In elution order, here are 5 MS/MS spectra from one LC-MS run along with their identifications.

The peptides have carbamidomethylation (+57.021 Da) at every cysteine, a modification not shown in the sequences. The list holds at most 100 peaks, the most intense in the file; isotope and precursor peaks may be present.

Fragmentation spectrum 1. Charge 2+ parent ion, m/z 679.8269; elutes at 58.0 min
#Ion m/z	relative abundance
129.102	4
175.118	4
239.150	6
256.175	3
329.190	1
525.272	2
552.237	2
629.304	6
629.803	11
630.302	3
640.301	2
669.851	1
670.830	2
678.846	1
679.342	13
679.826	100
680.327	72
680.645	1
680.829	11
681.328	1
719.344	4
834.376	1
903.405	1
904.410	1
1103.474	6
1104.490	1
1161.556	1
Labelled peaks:
mz,ion
175.118,y1
239.150,b2-NH3
256.175,b2
525.272,b5
552.237,y10 2+
640.301,b6
679.826,precursor 2+
680.327,precursor 2+ iso1
680.829,precursor 2+ iso2
681.328,precursor 2+ iso3
719.344,y6
834.376,y7
1103.474,y10
Candidate sequences:
  VRPGDDLEAACR (0.90)
Mods: only the fixed ones
Share of listed intensity explained: 82%

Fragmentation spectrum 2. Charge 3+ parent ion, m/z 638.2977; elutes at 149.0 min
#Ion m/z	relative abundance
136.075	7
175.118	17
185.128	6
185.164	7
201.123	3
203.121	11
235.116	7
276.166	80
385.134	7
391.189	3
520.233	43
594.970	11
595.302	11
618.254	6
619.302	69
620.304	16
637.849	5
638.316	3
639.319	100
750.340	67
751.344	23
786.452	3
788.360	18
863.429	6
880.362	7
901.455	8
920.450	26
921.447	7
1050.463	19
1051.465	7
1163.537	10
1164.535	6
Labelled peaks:
mz,ion
175.118,y1
235.116,int(PH)
276.166,y2
391.189,y3
520.233,y4
619.302,y5
620.304,y5 iso1
750.340,y6
751.344,y6 iso1
863.429,y7
880.362,b8
920.450,y8
921.447,y8 iso1
1050.463,b10
1051.465,b10 iso1
1163.537,b11
1164.535,b11 iso1
Candidate sequences:
  FDPHPGDNLGLMVEDTR (0.99)
Mods: none
Share of listed intensity explained: 67%

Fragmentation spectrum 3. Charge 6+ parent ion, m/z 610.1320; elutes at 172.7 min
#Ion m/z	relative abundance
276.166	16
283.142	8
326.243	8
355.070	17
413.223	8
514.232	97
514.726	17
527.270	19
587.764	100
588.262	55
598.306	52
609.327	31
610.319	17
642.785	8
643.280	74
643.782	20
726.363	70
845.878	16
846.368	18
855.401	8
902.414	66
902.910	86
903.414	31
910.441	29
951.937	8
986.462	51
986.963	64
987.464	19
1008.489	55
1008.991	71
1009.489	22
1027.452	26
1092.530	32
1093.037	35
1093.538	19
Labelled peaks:
mz,ion
276.166,y2
413.223,y3
514.232,y10 2+
527.270,y4
587.764,y11 2+
588.262,y11 2+ iso1
598.306,y5
642.785,y12-H2O 2+
643.280,y12-NH3 2+
643.782,y12-NH3 2+ iso1
726.363,y7
855.401,y8
951.937,b17 2+
1008.489,b18 2+
1008.991,b18 2+ iso1
1009.489,b18 2+ iso2
1027.452,y10
1092.530,b20 2+
1093.037,b20 2+ iso1
1093.538,b20 2+ iso2
Candidate sequences:
  VLGAMFNDEKYFAHHAALPAVAQFGDEGAANHTR (0.90)
Mods: none
Share of listed intensity explained: 62%

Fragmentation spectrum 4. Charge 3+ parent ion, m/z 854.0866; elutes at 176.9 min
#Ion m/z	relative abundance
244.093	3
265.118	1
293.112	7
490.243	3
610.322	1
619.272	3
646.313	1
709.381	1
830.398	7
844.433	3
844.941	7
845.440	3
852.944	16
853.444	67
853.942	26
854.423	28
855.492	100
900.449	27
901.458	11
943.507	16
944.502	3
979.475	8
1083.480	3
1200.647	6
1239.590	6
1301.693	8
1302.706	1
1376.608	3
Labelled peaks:
mz,ion
244.093,b2
619.272,y5
646.313,b6
830.398,y15 2+
900.449,y8
901.458,y8 iso1
1376.608,y12
Candidate sequences:
  DQFAALIAAPSVSCTQPALDQSNR (0.90)
Mods: only the fixed ones
Share of listed intensity explained: 15%

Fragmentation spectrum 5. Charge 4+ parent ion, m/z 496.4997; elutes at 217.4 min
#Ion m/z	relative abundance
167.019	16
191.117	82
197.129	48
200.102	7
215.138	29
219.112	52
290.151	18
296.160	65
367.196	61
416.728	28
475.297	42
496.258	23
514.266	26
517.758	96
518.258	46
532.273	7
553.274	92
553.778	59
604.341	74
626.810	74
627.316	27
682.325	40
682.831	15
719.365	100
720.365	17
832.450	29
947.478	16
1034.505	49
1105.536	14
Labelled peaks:
mz,ion
191.117,int(AF-CO)
200.102,int(AQ)
215.138,a2
219.112,int(AF)
290.151,int(AAF)
296.160,b3-H2O
367.196,b4-H2O
416.728,y7 2+
475.297,y4
514.266,b5-H2O
517.758,y9 2+
518.258,y9 2+ iso1
532.273,b5
553.274,y10 2+
553.778,y10 2+ iso1
604.341,y5
626.810,y11 2+
627.316,y11 2+ iso1
682.325,y12-NH3 2+
682.831,y12-NH3 2+ iso1
719.365,y6
720.365,y6 iso1
832.450,y7
947.478,y8
1034.505,y9
1105.536,y10
Candidate sequences:
  ELAAFAQFASDLDEATRK (0.99)
Mods: none
Share of listed intensity explained: 93%

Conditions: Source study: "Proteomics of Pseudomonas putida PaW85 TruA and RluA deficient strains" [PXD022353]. Taxon: Pseudomonas putida KT2440. Experimental condition: strain: PaW85 (KT2440 isogenic); material: whole cells; genotype: rluA deletion; medium: M9 glucose + casamino acids; time: mid-log phase. Peptides were generated by digestion with trypsin. Source instrument: LTQ Orbitrap XL.